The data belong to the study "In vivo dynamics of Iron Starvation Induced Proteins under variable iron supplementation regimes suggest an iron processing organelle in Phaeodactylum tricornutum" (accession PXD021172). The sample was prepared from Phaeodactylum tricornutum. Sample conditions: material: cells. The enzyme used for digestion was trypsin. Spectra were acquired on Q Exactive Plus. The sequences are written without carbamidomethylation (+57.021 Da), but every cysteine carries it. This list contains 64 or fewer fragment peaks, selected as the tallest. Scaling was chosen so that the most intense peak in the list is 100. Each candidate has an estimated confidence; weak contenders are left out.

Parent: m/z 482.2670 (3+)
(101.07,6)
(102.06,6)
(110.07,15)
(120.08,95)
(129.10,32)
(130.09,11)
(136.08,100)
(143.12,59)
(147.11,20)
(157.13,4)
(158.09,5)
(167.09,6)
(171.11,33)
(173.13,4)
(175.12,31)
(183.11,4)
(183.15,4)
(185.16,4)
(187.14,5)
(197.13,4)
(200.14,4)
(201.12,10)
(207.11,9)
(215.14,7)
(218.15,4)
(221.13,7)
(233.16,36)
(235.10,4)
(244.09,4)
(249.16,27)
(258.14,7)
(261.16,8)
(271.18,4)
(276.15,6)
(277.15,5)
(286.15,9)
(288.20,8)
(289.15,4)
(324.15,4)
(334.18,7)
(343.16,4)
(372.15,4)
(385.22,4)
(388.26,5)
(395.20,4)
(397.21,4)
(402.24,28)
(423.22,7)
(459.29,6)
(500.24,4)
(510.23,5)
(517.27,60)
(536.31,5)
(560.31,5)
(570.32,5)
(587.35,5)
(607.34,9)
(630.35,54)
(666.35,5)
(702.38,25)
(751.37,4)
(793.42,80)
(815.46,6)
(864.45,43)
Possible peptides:
* LTH[+15.9949]DKNIALFEK [medium, 70%]
Fragment ions: 102.06 [imm(E)], 110.07 [imm(H)], 120.08 [imm(F)], 129.10 [y1-18], 130.09 [y1-17], 147.11 [y1], 187.14 [a2], 197.13 [b2-18], 215.14 [b2], 258.14 [y2-18], 276.15 [y2], 423.22 [y3], 536.31 [y4], 607.34 [y5], 666.35 [y11(2+)]